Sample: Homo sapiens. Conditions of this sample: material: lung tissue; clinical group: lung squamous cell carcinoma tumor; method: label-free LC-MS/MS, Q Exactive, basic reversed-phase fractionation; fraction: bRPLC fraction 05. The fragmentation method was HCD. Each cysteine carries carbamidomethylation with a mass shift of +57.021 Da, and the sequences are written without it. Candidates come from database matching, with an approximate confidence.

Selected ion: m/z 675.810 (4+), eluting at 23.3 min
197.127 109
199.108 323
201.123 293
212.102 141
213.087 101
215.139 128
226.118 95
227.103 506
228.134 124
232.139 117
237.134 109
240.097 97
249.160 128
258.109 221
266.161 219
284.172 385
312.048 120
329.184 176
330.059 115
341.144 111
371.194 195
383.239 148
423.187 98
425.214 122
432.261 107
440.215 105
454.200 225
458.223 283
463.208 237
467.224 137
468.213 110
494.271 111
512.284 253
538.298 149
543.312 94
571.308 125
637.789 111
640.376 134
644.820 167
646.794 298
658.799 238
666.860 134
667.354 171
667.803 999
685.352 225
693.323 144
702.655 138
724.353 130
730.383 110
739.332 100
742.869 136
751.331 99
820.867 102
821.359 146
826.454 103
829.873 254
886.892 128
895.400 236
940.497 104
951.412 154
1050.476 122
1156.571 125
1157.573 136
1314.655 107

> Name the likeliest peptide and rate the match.
SLQELNPEMGTDNDSENWKEVHK (firm)

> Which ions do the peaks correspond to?
201.123 -> b2; 266.161 -> y2-H2O; 284.172 -> y2; 329.184 -> b3; 341.144 -> int(NPE); 371.194 -> int(LQE); 383.239 -> y3; 440.215 -> b4-H2O; 458.223 -> b4; 494.271 -> y4-H2O; 512.284 -> y4; 543.312 -> a5; 571.308 -> b5; 640.376 -> y5; 685.352 -> b6; 693.323 -> y11++; 820.867 -> y14-H2O++; 821.359 -> y14-NH3++; 826.454 -> y6; 829.873 -> y14++; 886.892 -> y15-NH3++; 895.400 -> y15++; 940.497 -> y7; 951.412 -> y16-NH3++; 1156.571 -> y9; 1157.573 -> y9 isotope

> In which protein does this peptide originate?
L-lactate dehydrogenase B chain (LDHB, P07195), residues 211 to 233.

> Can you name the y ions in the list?
y2, y3, y4, y5, y6, y7, y9, y11, y14 and y15.

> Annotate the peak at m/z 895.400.
m/z 895.400 corresponds to y15++, i.e. the last 15 residues (MGTDNDSENWKEVHK), charge 2+.

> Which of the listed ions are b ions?
b2, b3, b4, b5 and b6.